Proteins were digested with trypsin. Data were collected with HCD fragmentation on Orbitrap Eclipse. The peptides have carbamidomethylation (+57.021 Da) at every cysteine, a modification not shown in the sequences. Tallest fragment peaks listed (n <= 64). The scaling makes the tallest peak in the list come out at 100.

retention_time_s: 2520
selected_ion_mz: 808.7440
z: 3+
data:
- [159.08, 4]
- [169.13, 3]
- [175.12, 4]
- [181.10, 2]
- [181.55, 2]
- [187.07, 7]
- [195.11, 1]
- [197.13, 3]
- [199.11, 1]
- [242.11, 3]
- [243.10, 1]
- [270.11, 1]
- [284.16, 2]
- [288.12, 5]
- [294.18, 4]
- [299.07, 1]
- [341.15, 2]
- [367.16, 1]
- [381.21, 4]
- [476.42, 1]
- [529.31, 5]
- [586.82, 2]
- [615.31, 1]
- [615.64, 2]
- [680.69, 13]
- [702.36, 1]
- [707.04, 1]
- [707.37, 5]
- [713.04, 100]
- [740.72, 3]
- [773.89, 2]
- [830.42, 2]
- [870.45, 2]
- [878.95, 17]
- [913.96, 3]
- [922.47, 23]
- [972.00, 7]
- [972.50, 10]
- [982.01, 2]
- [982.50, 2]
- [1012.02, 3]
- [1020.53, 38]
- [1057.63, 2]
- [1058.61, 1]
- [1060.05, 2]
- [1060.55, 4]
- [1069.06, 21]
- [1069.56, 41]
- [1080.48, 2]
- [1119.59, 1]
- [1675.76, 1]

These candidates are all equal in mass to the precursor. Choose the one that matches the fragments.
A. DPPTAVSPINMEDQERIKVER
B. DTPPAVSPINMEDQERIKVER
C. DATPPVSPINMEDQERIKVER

C

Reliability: near certain, 99%
Assignments: y18^3 (713.04), y18^2 isotope (1069.56), y17^2 (1020.53), y15^2 (922.47), y18^2 (1069.06), y14^2 (878.95), y16^2 isotope (972.50), y16^2 (972.00), b2 (187.07), b3 (288.12), y8^2 (529.31), y18-17^2 (1060.55), int. PPV (294.18), y1 (175.12), a2 (159.08), int. PPVS (381.21), y17-17^2 (1012.02), int. PV-28 (169.13), int. PV (197.13), y15-17^2 (913.96), y9^2 (586.82), y12^2 (773.89), y13^2 (830.42), int. PVS (284.16), y18-18^2 (1060.05), int. TP-18 (181.10), y14-17^2 (870.45), y19^2 (1119.59), b3-18 (270.11), b4-18 (367.16), int. TP (199.11), int. PP (195.11)